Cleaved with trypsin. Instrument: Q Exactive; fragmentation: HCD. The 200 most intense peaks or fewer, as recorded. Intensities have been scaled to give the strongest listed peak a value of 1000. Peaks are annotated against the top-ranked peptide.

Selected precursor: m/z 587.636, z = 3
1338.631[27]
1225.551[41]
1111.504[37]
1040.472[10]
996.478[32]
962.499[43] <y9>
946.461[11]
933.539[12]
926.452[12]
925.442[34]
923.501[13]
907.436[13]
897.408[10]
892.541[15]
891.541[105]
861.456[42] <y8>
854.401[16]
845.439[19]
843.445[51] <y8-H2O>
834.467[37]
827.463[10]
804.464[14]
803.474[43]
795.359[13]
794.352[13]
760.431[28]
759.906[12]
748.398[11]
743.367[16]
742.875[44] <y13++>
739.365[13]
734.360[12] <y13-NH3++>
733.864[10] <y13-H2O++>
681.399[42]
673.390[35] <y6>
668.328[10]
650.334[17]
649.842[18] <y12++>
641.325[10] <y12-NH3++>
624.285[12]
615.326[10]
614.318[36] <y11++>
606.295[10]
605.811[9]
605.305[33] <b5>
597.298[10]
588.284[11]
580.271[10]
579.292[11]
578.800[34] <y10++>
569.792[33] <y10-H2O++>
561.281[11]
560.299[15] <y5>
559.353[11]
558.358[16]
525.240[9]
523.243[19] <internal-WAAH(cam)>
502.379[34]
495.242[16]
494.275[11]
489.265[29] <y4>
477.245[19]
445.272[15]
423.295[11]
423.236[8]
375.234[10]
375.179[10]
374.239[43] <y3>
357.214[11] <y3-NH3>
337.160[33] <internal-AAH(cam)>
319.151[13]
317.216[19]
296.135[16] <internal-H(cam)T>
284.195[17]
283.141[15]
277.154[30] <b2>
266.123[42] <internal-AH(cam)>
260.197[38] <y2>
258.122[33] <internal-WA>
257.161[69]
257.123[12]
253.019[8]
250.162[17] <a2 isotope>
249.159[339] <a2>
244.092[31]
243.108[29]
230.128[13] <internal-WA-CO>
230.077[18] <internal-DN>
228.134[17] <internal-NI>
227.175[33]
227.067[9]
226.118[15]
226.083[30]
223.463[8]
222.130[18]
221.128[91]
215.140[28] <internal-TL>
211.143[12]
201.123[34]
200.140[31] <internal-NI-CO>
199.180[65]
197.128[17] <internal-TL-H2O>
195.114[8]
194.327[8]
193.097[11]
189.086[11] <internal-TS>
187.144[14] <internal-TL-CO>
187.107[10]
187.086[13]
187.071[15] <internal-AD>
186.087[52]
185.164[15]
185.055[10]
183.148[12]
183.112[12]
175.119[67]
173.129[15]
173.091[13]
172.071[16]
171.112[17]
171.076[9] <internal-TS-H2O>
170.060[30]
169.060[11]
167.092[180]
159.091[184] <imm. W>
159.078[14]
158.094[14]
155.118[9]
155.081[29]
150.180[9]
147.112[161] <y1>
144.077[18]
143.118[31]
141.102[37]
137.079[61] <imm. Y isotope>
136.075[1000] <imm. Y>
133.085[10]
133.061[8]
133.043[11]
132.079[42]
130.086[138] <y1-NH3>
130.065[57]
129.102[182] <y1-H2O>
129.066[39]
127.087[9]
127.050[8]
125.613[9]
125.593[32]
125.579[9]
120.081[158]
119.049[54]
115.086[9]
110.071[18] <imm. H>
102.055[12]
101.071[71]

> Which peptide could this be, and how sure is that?
YLWAAH(cam)TSTLADNIK 0.90

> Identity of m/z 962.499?
m/z 962.499: y9, the last 9 residues (TSTLADNIK), charge 1+.

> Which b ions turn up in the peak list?
b2 and b5.

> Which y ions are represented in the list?
y1, y2, y3, y4, y5, y6, y8, y9, y10, y11, y12 and y13.

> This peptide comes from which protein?
Protein LEG1 homolog (LEG1, Q6P5S2, Homo sapiens), residues 206 to 220.